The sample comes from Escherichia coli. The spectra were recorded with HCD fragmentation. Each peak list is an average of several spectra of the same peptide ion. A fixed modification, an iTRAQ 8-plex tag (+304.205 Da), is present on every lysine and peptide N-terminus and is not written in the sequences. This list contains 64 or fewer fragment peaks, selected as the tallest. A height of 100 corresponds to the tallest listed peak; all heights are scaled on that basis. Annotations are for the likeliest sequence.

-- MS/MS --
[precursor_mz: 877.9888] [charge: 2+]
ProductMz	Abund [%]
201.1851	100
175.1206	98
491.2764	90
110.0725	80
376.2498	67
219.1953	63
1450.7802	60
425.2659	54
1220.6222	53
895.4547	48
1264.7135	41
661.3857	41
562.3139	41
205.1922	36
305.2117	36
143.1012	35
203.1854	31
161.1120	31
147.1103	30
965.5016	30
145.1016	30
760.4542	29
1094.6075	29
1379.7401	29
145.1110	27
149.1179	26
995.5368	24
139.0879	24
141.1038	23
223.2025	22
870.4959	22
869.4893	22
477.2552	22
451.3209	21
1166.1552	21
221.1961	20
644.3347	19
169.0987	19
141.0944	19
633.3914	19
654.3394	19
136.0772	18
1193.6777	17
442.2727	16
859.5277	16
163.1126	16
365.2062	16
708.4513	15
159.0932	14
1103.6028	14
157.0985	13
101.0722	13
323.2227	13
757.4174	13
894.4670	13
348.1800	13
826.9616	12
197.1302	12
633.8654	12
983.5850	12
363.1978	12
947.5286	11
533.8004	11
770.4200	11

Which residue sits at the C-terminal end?
The residue is arginine (R).

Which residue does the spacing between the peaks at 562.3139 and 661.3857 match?
The peaks are 99.0718 apart, matching valine (V) with residue mass 99.0684.

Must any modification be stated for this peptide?
Negative.

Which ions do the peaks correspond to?
175.1206: y1
425.2659: y3
654.3394: y5
995.5368: y8
1094.6075: y9
1193.6777: y10
1264.7135: y11
1379.7401: y12
376.2498: b1
491.2764: b2
562.3139: b3
661.3857: b4
760.4542: b5
859.5277: b6
633.3914: a4
869.4893: p-17^2
110.0725: immonium H
305.2117: cleaved tag

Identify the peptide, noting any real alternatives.
1) ADAVVVLENDLHR | 99%

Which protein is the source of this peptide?
NADH-quinone oxidoreductase subunit G (nuoG, P33602), residues 561 to 573.

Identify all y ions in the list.
y1, y3, y5, y8, y9, y10, y11 and y12.

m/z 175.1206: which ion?
The peak at m/z 175.1206 is y1: the last residue (R), charge 1+.